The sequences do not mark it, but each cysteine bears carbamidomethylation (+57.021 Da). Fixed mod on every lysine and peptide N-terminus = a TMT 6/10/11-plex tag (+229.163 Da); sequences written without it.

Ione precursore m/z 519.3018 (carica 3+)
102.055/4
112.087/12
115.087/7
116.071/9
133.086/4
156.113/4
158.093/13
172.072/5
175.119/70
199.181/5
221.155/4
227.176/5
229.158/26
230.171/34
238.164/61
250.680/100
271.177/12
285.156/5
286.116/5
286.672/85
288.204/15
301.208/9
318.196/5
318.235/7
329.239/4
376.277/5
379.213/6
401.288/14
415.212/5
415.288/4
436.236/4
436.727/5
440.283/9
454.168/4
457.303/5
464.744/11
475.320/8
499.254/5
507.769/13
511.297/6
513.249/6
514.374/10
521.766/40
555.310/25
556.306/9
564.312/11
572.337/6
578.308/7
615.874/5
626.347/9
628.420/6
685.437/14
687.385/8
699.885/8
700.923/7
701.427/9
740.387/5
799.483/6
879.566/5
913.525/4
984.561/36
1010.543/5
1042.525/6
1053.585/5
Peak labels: 112.087 is R-17 immonium; 158.093 is y1-17; 172.072 is NG internal; 175.119 is y1; 199.181 is LL-28 internal; 227.176 is LL internal; 229.158 is b2^2+; 230.171 is intact tag; 271.177 is y2-17; 285.156 is GNL internal; 286.116 is NNG internal; 286.672 is b3^2+; 288.204 is y2; 301.208 is b1; 379.213 is b5^2+; 401.288 is y3; 436.236 is b6^2+; 440.283 is b2-17; 464.744 is b7^2+; 513.249 is b8-17^2+; 514.374 is y4; 521.766 is b8^2+; 555.310 is b3-17; 572.337 is b3; 578.308 is b9^2+; 626.347 is b4-17; 628.420 is y5; 685.437 is y6; 740.387 is b5-17; 799.483 is y7; 913.525 is y8; 984.561 is y9; 1042.525 is b8
Peptide call: ARN[+0.9840]ANNGNLLLR
Conf.: 99%
Next best: none close
Formula: C62[13C]4H115N22[15N]O20
Precursor mass error: +2.7 ppm
Bond coverage: 11 of 11
Observed mass: 1554.884 Da
Order taken from the database: none

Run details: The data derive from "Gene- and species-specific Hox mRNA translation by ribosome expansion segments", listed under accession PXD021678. Sampled organism(s): Mus musculus. Experimental condition: strain: C3H/10T1/2; material: cell lysate; extract: 4xS1m aptamer RNA pulldown, RNase A eluate. The enzyme used for digestion was trypsin. Instrument used: LTQ Orbitrap Elite. Fragmentation used: HCD.